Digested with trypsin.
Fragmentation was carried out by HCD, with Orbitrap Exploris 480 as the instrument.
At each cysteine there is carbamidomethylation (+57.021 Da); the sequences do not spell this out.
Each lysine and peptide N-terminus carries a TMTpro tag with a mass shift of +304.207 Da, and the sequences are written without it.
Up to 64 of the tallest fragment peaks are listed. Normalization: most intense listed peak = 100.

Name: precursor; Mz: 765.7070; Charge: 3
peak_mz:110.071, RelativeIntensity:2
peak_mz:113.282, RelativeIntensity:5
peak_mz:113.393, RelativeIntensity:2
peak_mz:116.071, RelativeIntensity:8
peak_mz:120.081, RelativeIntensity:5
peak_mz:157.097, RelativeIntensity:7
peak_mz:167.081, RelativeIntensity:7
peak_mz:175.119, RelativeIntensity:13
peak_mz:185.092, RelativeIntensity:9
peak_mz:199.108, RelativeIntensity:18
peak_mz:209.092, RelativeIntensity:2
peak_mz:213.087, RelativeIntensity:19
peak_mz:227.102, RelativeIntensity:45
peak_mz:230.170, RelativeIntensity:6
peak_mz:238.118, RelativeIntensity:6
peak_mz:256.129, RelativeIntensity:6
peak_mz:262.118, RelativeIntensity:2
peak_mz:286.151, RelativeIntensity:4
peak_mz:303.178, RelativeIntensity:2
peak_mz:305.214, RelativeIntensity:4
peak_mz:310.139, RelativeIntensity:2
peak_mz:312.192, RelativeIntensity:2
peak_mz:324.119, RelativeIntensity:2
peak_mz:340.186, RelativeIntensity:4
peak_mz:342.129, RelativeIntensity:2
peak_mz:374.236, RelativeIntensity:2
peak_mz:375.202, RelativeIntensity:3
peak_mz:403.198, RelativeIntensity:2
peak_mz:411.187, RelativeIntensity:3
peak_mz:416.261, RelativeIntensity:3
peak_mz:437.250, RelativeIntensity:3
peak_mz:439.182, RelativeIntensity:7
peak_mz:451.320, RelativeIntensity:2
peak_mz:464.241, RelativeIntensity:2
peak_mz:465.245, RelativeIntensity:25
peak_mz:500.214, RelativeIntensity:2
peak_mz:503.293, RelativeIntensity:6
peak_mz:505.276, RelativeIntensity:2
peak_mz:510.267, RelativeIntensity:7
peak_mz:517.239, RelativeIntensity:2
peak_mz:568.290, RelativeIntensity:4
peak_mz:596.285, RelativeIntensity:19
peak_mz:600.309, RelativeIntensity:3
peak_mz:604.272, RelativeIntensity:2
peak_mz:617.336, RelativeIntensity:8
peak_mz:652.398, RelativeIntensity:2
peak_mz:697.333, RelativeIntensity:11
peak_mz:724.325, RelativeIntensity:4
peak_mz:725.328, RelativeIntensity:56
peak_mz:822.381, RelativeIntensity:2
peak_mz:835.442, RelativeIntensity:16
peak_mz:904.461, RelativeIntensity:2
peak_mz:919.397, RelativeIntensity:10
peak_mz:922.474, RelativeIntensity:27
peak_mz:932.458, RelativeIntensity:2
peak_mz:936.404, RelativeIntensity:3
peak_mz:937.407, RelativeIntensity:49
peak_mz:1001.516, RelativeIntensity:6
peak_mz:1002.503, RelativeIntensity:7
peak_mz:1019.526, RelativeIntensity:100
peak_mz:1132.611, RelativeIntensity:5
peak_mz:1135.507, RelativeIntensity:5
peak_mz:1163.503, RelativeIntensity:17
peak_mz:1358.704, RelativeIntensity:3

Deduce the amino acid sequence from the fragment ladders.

Since the precursor at m/z 765.7070 has charge 3+, its neutral mass is 2294.099 Da.

y ladder (C-terminus first), start = water + proton (19.018):
y1 175.119: +156.101 = R
y2 303.178: +128.059 = Q
y3 416.261: +113.083 = L/I
y4 503.293: +87.032 = S
y5 617.336: +114.043 = N
y7 835.442: +218.106 = possibly A + F (order not shown)
y8 922.474: +87.032 = S
y9 1019.526: +97.052 = P
y10 1132.611: +113.085 = L/I
y12 1358.704: +226.093 = possibly E + P (order not shown)
Final y -> MH+: 936.40 = an unread stretch

b ladder, read from the N-terminal end, beginning with a proton (1.007):
b1 465.245: +464.238 = C(+57.02) with the terminal +304.21
b2 596.285: +131.040 = M
b3 725.328: +129.043 = E
b4 822.381: +97.053 = P
b5 937.407: +115.026 = D
b7 1163.503: +226.096 = possibly E + P (order not shown)

Partial sequence: CMEPD<226.096>LPS<218.106>NSLQR. L = Leu or Ile.

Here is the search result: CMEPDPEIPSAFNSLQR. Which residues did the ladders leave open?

PE accounts for the 226.096 gap (calc. 226.095).
AF accounts for the 218.106 gap (calc. 218.106).
Its calculated mass is 2294.100 Da, and the precursor gives 2294.099.

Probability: 0.99
Interpreted peaks: 175.12 y1; 303.18 y2; 416.26 y3; 503.29 y4; 617.34 y5; 835.44 y7; 922.47 y8; 1019.53 y9; 510.27 y9(2+); 1132.61 y10; 1358.70 y12; 465.25 b1; 596.29 b2; 725.33 b3; 822.38 b4; 937.41 b5; 1163.50 b7; 286.15 y2-NH3; 600.31 y5-NH3; 904.46 y8-H2O; 1001.52 y9-H2O; 1002.50 y9-NH3; 919.40 b5-H2O; 437.25 a1; 568.29 a2; 697.33 a3; 1135.51 a7; 157.10 internal PS-CO; 167.08 internal PS-H2O; 185.09 internal PS; 199.11 internal EP-CO; 209.09 internal EP-H2O; 213.09 internal PD; 227.10 internal EP; 238.12 internal PSA-H2O; 256.13 internal PSA; 262.12 internal FN; 310.14 internal PDP; 324.12 internal EPD-H2O; 340.19 internal PEI; 342.13 internal EPD; 403.20 internal PSAF; 439.18 internal EPDP; 517.24 internal PSAFN; 604.27 internal PSAFNS; 120.08 immonium F; 305.21 whole tag